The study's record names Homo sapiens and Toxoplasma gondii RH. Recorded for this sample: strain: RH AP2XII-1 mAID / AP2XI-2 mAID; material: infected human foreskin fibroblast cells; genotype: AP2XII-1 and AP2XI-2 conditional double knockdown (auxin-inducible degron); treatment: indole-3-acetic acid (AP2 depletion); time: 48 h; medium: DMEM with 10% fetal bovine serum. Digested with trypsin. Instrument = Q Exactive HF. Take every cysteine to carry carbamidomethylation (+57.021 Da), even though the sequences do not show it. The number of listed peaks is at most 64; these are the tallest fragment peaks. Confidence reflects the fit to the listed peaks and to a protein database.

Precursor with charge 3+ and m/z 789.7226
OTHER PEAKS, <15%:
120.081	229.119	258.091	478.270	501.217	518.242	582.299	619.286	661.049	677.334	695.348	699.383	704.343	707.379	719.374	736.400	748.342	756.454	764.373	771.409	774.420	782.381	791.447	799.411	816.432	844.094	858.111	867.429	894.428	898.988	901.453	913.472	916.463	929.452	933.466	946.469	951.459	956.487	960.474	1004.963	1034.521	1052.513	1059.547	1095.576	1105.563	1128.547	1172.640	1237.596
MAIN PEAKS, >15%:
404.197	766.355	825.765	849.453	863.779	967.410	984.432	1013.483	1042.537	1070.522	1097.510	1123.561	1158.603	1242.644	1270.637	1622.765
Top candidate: LDLPNRPETSFLW[Dioxidation]FTNPCK
Posterior probability: 0.90
Molecular formula: C107H159N27O32S | Theoretical neutral mass: 2366.1365 Da | Precursor mass error: +4.0 ppm | Share of listed intensity explained: 49% | From protein: Myoferlin (MYOF, Q9NZM1) | Residues: 1996-2014 | Taxon: Homo sapiens | Observed mass: 2366.146 Da | Stretches of unproven order: L1-D2, P4-S10, P17-K19
Labelled peaks: Imm-F at 120.081; b2 at 229.119; int. PC at 258.091; y3 at 404.197; y4-NH3 at 501.217; y4 at 518.242; y5 at 619.286; int. PNRPET at 695.348; y6-H2O at 748.342; y6 at 766.355; b15-H2O^2 at 916.463; y7-NH3 at 967.410; y7 at 984.432; y16-NH3^2 at 1004.963; y16^2 at 1013.483; a10 at 1095.576; y8 at 1097.510; b10-H2O at 1105.563; b10 at 1123.561; a11 at 1242.644; b11 at 1270.637